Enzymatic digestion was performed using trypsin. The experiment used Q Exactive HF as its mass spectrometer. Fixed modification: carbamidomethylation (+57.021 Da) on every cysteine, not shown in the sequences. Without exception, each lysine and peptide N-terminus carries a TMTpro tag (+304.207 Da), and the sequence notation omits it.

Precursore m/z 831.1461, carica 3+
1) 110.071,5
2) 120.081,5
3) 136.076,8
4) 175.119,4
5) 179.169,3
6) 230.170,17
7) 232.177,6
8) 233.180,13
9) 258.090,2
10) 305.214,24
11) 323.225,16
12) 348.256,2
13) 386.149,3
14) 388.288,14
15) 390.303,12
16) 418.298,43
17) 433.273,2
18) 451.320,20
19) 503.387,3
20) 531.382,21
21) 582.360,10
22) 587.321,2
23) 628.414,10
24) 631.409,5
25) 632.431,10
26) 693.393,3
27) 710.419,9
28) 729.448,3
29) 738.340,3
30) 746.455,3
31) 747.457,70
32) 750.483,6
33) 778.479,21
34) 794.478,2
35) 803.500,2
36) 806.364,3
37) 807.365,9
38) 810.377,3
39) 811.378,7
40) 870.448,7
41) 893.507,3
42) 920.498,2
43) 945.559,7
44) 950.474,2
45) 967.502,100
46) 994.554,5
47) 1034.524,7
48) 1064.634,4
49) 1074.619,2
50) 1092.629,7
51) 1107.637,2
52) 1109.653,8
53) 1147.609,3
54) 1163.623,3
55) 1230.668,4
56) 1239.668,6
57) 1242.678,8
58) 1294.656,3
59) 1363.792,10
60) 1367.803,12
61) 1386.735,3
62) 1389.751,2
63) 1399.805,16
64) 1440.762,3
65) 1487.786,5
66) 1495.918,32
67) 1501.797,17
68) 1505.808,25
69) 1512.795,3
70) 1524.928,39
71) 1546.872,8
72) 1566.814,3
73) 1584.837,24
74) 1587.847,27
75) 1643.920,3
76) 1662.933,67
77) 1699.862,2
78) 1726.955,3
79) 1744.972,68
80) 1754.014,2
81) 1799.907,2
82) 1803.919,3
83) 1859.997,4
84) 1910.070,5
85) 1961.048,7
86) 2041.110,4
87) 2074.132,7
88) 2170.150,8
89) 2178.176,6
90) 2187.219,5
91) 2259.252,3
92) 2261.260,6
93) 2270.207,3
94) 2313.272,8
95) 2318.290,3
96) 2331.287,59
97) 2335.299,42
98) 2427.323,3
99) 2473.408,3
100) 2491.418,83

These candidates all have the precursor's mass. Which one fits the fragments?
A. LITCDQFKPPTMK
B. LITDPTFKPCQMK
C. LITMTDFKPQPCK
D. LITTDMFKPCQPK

It's B: LITDPTFKPCQMK. b and y ions matched to peaks: 10 for A, 20 for B, 8 for C and 9 for D.

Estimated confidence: 0.99
Annotated peaks:
m/z 120.081: immonium F
m/z 258.090: int(PC)
m/z 305.214: intact tag
m/z 386.149: int(PCQ)
m/z 390.303: a1
m/z 418.298: b1
m/z 451.320: y1
m/z 503.387: a2
m/z 531.382: b2
m/z 582.360: y2
m/z 632.431: b3
m/z 693.393: y3-NH3
m/z 710.419: y3
m/z 729.448: b4-H2O
m/z 747.457: b4
m/z 778.479: int(PTFK)
m/z 870.448: y4
m/z 945.559: b6
m/z 950.474: y5-NH3
m/z 967.502: y5
m/z 1064.634: a7
m/z 1074.619: b7-H2O
m/z 1092.629: b7
m/z 1399.805: y6
m/z 1524.928: b8
m/z 1546.872: y7
m/z 1726.955: y9-H2O
m/z 1744.972: y9
m/z 1859.997: y10
m/z 1910.070: b11
m/z 1961.048: y11
m/z 2041.110: b12
m/z 2074.132: y12
m/z 2491.418: p